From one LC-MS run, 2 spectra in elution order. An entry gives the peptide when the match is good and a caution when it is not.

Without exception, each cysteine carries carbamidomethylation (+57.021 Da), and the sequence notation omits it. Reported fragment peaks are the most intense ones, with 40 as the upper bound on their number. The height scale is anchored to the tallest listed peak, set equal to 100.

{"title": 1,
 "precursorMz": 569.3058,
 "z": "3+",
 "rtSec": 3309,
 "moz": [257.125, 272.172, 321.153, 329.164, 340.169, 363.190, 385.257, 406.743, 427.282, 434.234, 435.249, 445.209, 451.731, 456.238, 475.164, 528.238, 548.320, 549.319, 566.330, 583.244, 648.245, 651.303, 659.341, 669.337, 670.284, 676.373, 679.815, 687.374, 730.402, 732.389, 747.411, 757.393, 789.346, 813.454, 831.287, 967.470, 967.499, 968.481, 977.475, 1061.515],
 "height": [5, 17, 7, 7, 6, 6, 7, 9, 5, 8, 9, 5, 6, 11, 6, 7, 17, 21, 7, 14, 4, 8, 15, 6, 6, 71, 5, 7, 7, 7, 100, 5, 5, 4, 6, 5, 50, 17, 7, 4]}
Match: unknown

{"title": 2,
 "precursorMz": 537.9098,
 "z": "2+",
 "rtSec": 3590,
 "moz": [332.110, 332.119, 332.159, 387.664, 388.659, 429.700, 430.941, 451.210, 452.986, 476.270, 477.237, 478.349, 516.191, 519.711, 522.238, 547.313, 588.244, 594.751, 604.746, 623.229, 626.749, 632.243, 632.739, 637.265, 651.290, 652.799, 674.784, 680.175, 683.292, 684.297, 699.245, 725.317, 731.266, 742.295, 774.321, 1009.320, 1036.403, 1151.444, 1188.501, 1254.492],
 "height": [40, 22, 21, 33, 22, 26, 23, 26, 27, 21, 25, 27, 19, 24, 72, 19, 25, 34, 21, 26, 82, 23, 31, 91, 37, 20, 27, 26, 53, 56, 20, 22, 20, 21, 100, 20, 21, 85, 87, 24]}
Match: none found

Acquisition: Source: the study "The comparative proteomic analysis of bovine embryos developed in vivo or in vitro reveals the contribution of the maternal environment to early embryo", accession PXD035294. Source species: Bos taurus. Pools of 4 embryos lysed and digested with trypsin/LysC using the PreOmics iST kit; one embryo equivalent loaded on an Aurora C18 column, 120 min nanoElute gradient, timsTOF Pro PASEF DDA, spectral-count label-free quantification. Sample conditions: material: pool of 4 embryos; time: 4-6 cell stage. Protease: trypsin. Instrument: timsTOF.